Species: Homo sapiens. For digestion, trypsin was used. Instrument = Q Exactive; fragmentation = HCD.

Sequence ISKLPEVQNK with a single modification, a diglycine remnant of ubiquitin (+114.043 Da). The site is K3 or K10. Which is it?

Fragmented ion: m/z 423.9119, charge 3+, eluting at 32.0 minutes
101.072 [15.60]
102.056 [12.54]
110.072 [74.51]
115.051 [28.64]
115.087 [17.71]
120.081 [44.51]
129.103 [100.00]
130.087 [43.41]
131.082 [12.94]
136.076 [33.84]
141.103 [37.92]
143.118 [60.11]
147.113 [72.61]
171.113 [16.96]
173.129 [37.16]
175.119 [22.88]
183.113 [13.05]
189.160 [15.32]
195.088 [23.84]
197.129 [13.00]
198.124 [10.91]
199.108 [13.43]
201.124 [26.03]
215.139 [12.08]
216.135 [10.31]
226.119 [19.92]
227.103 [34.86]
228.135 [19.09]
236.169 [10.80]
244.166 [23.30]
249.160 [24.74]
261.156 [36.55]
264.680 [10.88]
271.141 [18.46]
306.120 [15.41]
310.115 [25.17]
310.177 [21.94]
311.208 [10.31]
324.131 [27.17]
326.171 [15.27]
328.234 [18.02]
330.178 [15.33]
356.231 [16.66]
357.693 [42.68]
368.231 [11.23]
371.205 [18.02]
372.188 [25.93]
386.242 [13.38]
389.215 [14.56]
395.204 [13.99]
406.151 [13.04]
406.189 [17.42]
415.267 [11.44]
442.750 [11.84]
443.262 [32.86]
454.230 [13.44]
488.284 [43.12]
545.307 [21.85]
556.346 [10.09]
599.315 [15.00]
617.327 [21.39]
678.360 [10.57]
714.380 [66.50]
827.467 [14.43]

K3 fits y1+ at 147.113, y4+ at 488.284 and y6+ at 714.380; the alternative, K10, fails to. K3 is the site: ISK(gg)LPEVQNK.

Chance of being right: 99%
Fragment matches:
129.103	y1-H2O+
147.113	y1+
714.380	y6+
130.087	y1-NH3+
488.284	y4+
357.693	y6++
173.129	a2+
261.156	y2+
443.262	b3+
201.124	b2+
372.188	y3-NH3+
617.327	y5+
371.205	y3-H2O+
101.072	immonium Q
326.171	int(PEV)
599.315	y5-H2O+
389.215	y3+
827.467	y7+
454.230	int(PEVQ)
183.113	b2-H2O+
131.082	y2++
102.056	immonium E
415.267	a3+
556.346	b4+